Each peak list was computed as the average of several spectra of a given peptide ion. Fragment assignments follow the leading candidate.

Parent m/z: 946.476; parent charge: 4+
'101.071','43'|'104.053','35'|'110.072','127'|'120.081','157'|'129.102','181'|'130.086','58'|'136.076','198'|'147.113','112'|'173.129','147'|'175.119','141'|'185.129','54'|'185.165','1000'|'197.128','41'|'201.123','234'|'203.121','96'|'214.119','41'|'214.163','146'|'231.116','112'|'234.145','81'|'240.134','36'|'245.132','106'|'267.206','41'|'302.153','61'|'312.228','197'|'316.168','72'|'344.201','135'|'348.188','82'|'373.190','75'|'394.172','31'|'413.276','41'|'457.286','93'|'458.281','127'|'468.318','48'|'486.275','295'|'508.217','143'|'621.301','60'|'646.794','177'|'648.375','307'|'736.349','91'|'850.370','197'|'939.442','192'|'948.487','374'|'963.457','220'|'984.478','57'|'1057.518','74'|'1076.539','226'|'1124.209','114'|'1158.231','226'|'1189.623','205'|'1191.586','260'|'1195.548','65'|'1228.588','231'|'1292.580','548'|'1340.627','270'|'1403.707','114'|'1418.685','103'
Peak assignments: 101.071 immonium Q; 110.072 immonium H; 129.102 y1-H2O; 130.086 y1-NH3; 136.076 immonium Y; 147.113 y1; 173.129 internal VT-CO; 185.165 a2; 201.123 internal VT; 234.145 y2; 302.153 y5-H2O 2+; 312.228 b3; 348.188 y3; 413.276 b4; 508.217 y4; 621.301 y5; 736.349 b15-H2O 2+; 850.370 y7; 963.457 y8; 1076.539 y9; 1124.209 y31 3+; 1189.623 y10; 1403.707 y12; 1418.685 y25 2+
Putative IDs:
1. VLVTGGSGYIGSHTC[+57.0215]VQLLQN[+0.9840]GHDVIILDNLC[+57.0215]NSK: 0.90
PTMs: carbamidomethylation on C15, deamidation on N21 and carbamidomethylation on C32
Calculated mass: 3781.8767 Da
From protein: UDP-glucose 4-epimerase (galE, P09147)
Order not fixed by the main ion series: V1-V3, G5-I10, G11-H23, D24-V25, D29-N30

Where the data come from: Derived from Escherichia coli. MS2 fragmentation method: HCD.